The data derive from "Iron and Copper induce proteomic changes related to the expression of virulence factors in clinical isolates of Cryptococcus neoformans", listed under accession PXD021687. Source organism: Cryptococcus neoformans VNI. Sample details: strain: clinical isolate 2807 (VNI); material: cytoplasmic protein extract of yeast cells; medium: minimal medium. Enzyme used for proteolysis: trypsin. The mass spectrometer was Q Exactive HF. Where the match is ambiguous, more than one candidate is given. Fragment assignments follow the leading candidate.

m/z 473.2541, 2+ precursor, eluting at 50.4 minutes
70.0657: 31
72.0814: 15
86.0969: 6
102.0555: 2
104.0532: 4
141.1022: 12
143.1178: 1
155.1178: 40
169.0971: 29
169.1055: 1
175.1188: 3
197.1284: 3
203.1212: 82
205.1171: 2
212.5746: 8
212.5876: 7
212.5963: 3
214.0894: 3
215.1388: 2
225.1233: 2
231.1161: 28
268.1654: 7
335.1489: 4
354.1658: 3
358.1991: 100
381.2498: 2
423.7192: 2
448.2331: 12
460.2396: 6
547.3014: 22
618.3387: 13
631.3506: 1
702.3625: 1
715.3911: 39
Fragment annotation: 70.07: P immonium; 72.08: V immonium; 86.10: L/I immonium; 104.05: M immonium; 141.10: internal PA-CO; 169.10: internal PA; 175.12: y1; 203.12: a2; 231.12: b2; 268.17: internal PAV; 335.15: y2; 358.20: y6 2+; 381.25: internal PAVI; 423.72: y7 2+; 448.23: y3; 547.30: y4; 618.34: y5; 715.39: y6
Candidate: VMPAVIC[Carbamidomethyl]R
Assignment confidence: 99%
Calculated monoisotopic mass: 944.4936 Da; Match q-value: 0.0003; Protein match: Large subunit ribosomal protein L23 (CNAG_01976, J9W225); Protein positions: 74-81; Protein's organism: Cryptococcus neoformans; Measured neutral mass: 944.494 Da; Residues the ladder does not order: none